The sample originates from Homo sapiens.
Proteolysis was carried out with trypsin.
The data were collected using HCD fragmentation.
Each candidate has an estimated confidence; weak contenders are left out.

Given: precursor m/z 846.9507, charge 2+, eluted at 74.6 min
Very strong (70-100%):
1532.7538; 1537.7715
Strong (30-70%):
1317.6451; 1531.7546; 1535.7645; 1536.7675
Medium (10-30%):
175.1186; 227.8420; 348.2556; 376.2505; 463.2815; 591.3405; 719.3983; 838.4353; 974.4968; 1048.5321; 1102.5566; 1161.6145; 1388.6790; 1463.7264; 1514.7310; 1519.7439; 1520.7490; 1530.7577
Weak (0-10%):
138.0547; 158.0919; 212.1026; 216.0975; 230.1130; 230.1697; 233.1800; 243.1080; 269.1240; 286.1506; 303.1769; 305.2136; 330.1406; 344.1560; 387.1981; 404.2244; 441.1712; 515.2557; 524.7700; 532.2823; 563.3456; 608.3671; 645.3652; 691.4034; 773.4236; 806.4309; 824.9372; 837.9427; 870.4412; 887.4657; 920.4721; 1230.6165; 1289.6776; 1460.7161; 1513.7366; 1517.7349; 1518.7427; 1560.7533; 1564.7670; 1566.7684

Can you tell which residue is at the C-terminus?
The residue is arginine (R).

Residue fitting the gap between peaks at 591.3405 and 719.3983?
gap=128.0578; residue=glutamine (Q); residue mass=128.0586

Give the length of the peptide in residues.
The peptide has 12 residues.

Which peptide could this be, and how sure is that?
(tmtpro)-ASQQSNQIQTQR (99%)

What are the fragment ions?
y1-NH3 (158.0919), y1 (175.1186), y2-NH3 (286.1506), y2 (303.1769), intact tag (305.2136), int(QSN) (330.1406), int(SQQ) (344.1560), a1 (348.2556), b1 (376.2505), y3-NH3 (387.1981), y3 (404.2244), b2 (463.2815), y4-NH3 (515.2557), y4 (532.2823), a3 (563.3456), b3 (591.3405), y5 (645.3652), a4 (691.4034), b4 (719.3983), y6 (773.4236), b5 (806.4309), precursor-H2O(2+) (837.9427), precursor-NH3(2+) (838.4353), y7-NH3 (870.4412), y7 (887.4657), b6 (920.4721), y8 (974.4968), b7 (1048.5321), y9 (1102.5566), b8 (1161.6145), y10 (1230.6165), b9 (1289.6776), y11 (1317.6451)

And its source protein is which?
CTD small phosphatase-like protein 2 (CTDSPL2, Q05D32), residues 8 to 19.